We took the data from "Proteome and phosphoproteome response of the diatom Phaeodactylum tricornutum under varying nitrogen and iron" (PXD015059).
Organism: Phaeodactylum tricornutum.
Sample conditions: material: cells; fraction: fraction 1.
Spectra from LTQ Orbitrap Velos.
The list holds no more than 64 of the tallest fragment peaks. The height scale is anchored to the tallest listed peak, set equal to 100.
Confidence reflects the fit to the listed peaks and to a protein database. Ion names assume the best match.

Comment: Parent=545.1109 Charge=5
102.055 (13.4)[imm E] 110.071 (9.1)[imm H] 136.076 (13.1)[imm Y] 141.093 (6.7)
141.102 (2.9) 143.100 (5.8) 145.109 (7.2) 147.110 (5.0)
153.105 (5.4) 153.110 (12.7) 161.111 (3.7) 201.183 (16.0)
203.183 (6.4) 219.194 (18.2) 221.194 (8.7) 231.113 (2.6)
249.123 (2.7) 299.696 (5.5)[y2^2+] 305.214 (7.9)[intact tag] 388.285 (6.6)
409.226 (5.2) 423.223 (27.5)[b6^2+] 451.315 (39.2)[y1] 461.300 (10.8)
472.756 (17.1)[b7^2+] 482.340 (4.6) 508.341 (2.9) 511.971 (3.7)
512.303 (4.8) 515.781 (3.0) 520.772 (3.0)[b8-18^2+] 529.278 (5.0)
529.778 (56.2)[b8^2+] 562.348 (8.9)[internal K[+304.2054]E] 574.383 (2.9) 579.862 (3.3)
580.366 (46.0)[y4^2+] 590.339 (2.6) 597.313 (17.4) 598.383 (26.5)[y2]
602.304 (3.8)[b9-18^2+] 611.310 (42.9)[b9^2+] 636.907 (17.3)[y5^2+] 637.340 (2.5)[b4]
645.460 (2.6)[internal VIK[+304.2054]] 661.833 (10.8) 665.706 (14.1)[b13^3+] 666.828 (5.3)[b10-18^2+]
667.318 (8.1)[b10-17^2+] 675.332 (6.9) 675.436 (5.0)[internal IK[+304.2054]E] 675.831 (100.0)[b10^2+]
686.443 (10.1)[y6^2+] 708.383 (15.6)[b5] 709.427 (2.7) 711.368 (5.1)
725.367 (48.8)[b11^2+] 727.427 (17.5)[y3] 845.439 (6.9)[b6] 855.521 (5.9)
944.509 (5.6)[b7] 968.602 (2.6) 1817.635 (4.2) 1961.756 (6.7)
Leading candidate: [+304.2054]-SSGTAHVNYEVIK[+304.2054]EFK[+304.2054] (confidence 99%)
Mods: an iTRAQ 8-plex tag on the N-terminus, an iTRAQ 8-plex tag on K13 and an iTRAQ 8-plex tag on K16
Molecular formula: C102[13C]21H197N30[15N]3O35
Calculated monoisotopic mass: 2720.5265 Da
Mass error: -3.1 ppm
Observed mass: 2720.518 Da